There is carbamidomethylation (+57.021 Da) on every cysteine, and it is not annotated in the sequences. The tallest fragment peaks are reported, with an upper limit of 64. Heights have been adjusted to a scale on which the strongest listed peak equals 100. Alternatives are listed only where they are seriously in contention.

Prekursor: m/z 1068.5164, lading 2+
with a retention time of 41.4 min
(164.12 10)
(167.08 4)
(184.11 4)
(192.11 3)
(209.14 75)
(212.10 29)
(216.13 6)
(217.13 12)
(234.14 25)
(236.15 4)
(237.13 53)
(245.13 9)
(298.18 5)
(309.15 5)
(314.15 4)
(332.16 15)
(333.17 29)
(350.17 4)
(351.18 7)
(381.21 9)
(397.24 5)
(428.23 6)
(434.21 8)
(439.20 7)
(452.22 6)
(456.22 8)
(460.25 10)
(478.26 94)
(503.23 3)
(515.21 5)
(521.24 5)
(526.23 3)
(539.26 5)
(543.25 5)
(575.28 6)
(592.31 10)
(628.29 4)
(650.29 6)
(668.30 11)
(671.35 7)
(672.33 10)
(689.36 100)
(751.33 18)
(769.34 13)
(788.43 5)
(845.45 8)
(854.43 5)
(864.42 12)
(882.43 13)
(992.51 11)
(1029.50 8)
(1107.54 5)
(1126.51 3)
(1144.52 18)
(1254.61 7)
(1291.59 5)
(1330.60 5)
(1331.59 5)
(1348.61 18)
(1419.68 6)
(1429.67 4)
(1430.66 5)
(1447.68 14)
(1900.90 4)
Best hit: HVNTSETIFDFGVPNPFSK
Conf.: 0.99
Elemental formula: C98H142N24O30 | Calculated mass: 2135.0324 Da | Error: -6.6 ppm | Bonds covered: 16 of 18 | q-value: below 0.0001 | Protein match: Methyltransferase (Fjoh_0447, A5FMT2) | Precursor neutral mass: 2135.018 Da | Stretches of unproven order: H1-V2, S18-K19
Peak identities:
(164.12 10) <unassigned>
(167.08 4) <unassigned>
(184.11 4) <PN-CO internal>
(192.11 3) <unassigned>
(209.14 75) <a2+>
(212.10 29) <PN internal>
(216.13 6) <y2-H2O+>
(217.13 12) <PF-CO internal>
(234.14 25) <y2+>
(236.15 4) <unassigned>
(237.13 53) <b2+>
(245.13 9) <PF internal>
(298.18 5) <unassigned>
(309.15 5) <PNP internal>
(314.15 4) <PFS-H2O internal>
(332.16 15) <PFS internal>
(333.17 29) <b3-H2O+>
(350.17 4) <unassigned>
(351.18 7) <b3+>
(381.21 9) <y3+>
(397.24 5) <unassigned>
(428.23 6) <unassigned>
(434.21 8) <b4-H2O+>
(439.20 7) <unassigned>
(452.22 6) <b4+>
(456.22 8) <PNPF internal>
(460.25 10) <y4-H2O+>
(478.26 94) <y4+>
(503.23 3) <unassigned>
(515.21 5) <unassigned>
(521.24 5) <b5-H2O+>
(526.23 3) <unassigned>
(539.26 5) <b5+>
(543.25 5) <PNPFS internal>
(575.28 6) <y5-NH3+>
(592.31 10) <y5+>
(628.29 4) <unassigned>
(650.29 6) <b6-H2O+>
(668.30 11) <b6+>
(671.35 7) <y6-H2O+>
(672.33 10) <y6-NH3+>
(689.36 100) <y6+>
(751.33 18) <b7-H2O+>
(769.34 13) <b7+>
(788.43 5) <y7+>
(845.45 8) <y8+>
(854.43 5) <a8+>
(864.42 12) <b8-H2O+>
(882.43 13) <b8+>
(992.51 11) <y9+>
(1029.50 8) <b9+>
(1107.54 5) <y10+>
(1126.51 3) <b10-H2O+>
(1144.52 18) <b10+>
(1254.61 7) <y11+>
(1291.59 5) <b11+>
(1330.60 5) <b12-H2O+>
(1331.59 5) <b12-NH3+>
(1348.61 18) <b12+>
(1419.68 6) <a13+>
(1429.67 4) <b13-H2O+>
(1430.66 5) <b13-NH3+>
(1447.68 14) <b13+>
(1900.90 4) <unassigned>

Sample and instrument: Species sampled: Flavobacterium johnsoniae UW101. Sample conditions: strain: UW101; material: soluble fraction; extract: SDS-PAGE gel bands, trypsin digest. The protease used was trypsin. Spectra from Orbitrap Fusion Lumos.